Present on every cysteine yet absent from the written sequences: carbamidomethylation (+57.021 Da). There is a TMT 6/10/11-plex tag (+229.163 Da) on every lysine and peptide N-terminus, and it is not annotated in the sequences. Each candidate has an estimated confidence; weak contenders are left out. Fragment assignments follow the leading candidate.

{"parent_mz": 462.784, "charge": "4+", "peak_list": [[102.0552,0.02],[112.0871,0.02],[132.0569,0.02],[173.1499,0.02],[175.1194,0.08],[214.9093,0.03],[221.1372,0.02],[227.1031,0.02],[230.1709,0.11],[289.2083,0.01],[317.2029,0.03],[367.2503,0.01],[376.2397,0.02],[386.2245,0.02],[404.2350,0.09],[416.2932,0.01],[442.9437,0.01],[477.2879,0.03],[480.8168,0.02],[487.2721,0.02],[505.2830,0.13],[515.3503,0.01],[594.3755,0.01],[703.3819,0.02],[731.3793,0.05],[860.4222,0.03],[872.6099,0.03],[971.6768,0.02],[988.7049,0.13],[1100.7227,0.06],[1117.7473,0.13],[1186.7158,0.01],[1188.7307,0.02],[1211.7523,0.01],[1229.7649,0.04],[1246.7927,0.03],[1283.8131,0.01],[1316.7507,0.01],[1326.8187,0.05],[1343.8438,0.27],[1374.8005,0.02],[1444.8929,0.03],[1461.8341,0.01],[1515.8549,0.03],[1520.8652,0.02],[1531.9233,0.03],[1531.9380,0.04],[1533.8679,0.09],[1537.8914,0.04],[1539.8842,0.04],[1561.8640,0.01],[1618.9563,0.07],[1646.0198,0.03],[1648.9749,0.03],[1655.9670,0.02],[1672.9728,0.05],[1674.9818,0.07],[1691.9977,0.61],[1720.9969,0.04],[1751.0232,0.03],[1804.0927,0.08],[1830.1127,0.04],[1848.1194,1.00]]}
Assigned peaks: 102.06 (E immonium) | 112.09 (R-NH3 immonium) | 175.12 (y1) | 230.17 (whole tag) | 289.21 (a1) | 317.20 (b1) | 376.24 (a2) | 386.22 (b2-H2O) | 404.24 (b2) | 477.29 (a3) | 487.27 (b3-H2O) | 505.28 (b3) | 515.35 (y2-NH3) | 703.38 (a5) | 731.38 (b5) | 860.42 (b6) | 872.61 (y3-NH3) | 971.68 (y4-NH3) | 988.70 (y4) | 1100.72 (y5-NH3) | 1117.75 (y5) | 1229.76 (y6-NH3) | 1246.79 (y6) | 1316.75 (b8) | 1326.82 (y7-NH3) | 1343.84 (y7) | 1444.89 (y8) | 1531.92 (y9) | 1848.12 (p)
Interpretation: SSTPEEVKKR, probability 99%
Mods: only the fixed ones
Formula: C72[13C]12H145N18[15N]3O24
Share of listed intensity explained: 61%
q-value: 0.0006
Protein: Cofilin-1 (CFL1, P23528)
Protein positions: 23-32
Organism: Homo sapiens
Order not fixed by the main ion series: V7-K8

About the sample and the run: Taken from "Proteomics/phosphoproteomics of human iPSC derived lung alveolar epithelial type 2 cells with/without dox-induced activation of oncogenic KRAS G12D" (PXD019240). This one is from Homo sapiens. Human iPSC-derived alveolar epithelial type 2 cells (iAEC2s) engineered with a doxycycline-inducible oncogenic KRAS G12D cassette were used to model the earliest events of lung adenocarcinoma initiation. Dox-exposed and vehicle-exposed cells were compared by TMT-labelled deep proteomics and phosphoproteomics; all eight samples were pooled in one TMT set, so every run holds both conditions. Sample conditions: strain: iPSC line with NKX2-1 GFP and SFTPC tdTomato reporters; material: iPSC-derived alveolar epithelial type 2 cells; genotype: doxycycline-inducible KRAS G12D in AAVS1; extract: whole proteome; tmt mix: doxycycline vs vehicle. The enzyme used for digestion was trypsin. Instrument for these spectra: Q Exactive HF-X. Processing: isotope clusters collapsed and converted to charge 1; other peaks left as measured.